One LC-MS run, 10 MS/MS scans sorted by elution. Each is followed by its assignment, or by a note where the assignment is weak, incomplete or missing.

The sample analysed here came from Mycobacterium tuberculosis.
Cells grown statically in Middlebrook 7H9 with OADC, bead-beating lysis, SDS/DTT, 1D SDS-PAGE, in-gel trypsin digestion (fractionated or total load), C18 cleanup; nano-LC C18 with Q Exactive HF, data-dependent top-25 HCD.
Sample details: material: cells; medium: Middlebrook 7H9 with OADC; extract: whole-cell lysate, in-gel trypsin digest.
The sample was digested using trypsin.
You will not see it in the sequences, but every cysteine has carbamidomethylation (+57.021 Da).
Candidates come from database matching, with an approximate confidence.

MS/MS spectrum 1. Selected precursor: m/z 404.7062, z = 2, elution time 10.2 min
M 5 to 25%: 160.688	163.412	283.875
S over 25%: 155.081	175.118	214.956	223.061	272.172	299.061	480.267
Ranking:
1. EAGAAHPR	0.80
2. something else	0.20
Observed mass: 807.398 Da
Interpreted peaks:
m/z 272.172: y2
m/z 480.267: y4
m/z 175.118: y1

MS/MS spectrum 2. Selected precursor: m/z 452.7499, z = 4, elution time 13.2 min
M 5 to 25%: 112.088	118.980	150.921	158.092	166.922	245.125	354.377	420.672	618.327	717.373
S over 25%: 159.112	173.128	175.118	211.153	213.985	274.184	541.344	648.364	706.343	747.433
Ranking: unknown
Observed mass: 1806.970 Da

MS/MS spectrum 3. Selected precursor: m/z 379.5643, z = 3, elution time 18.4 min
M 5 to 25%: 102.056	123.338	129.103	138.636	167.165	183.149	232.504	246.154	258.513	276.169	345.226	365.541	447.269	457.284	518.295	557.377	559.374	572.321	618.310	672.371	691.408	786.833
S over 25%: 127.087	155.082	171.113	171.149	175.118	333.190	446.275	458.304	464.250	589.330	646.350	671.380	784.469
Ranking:
1. VVGPIVDRPGK	0.85
2. something else	0.15
Observed mass: 1135.671 Da
Interpreted peaks:
m/z 671.380: y6
m/z 171.149: a2
m/z 784.469: y7
m/z 572.321: y5
m/z 457.284: y4
m/z 129.103: y1-H2O
Probably mixed in: KYTAPEISAR, 3+, precursor 379.21. Ions: y1 175.118, y2 246.154, y3 333.190, y4 446.275, b4 464.250, y6 672.371

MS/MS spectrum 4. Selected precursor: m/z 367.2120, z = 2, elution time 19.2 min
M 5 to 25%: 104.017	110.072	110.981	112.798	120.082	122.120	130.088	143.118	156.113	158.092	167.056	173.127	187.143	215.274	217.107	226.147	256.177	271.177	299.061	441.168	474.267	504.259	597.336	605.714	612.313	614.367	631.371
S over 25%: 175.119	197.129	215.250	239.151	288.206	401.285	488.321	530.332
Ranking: no confident match
Observed mass: 732.409 Da

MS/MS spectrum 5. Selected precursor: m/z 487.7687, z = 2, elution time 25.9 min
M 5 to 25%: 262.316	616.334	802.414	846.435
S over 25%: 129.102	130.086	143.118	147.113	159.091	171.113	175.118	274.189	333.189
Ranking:
1. KVDDALWK	0.85
2. something else	0.15
Observed mass: 973.523 Da
Interpreted peaks:
m/z 129.102: y1-H2O
m/z 130.086: y1-NH3
m/z 333.189: y2
m/z 159.091: immonium W
m/z 147.113: y1
m/z 846.435: y7

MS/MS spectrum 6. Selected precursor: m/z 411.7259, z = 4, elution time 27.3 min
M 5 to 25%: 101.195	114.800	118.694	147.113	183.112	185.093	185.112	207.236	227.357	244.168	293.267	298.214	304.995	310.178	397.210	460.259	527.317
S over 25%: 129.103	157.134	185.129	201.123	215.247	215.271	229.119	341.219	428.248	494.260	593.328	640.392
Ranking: no peptide assigned
Observed mass: 1642.874 Da

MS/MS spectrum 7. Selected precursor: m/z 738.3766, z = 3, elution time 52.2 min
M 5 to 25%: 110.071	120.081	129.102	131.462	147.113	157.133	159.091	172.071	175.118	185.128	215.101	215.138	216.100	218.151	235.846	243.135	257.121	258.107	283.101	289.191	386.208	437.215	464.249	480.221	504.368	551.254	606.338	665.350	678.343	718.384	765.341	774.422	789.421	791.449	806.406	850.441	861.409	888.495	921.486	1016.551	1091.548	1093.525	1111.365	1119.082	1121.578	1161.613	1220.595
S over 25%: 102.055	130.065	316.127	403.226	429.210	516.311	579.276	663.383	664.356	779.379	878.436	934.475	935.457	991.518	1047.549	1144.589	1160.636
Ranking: no peptide assigned
Observed mass: 2212.108 Da
A peptide near this m/z would explain some peaks: LGEHNIDVLEGNEQFINAAK, 3+, precursor 737.70. Ions: y1 147.113, y2 218.151, b4 437.215, y5 516.311, b5 551.254, y6 663.383, b8 878.436, b9 991.518, y10 1091.548, y11 1220.595

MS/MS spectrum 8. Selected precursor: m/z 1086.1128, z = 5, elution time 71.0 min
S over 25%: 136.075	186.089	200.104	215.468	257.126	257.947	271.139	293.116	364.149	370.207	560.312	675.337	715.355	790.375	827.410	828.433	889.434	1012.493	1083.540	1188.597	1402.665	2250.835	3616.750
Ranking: unassigned
Observed mass: 5425.528 Da

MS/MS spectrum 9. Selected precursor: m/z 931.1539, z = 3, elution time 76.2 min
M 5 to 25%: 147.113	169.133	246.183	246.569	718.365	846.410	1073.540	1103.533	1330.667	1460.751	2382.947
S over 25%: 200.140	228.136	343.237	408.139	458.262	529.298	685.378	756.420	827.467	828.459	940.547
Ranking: none found
Observed mass: 2790.440 Da
A peptide near this m/z would explain some peaks: NLPAGHGLNAQTGVYEDLLAAGVADPVK, 3+, precursor 930.82. Ions: y1 147.113, b2 228.136, y2 246.183, y3 343.237, y4 458.262, y5 529.298, y8 756.420, y9 827.467, y10 940.547

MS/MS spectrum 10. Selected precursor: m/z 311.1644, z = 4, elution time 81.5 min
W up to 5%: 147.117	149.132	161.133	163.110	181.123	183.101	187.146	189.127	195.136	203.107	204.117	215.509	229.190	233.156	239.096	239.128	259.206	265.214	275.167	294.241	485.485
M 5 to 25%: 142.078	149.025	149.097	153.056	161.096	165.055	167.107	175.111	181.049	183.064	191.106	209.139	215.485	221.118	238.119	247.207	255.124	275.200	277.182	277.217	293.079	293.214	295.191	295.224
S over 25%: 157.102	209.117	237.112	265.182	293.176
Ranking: unknown
Observed mass: 1240.628 Da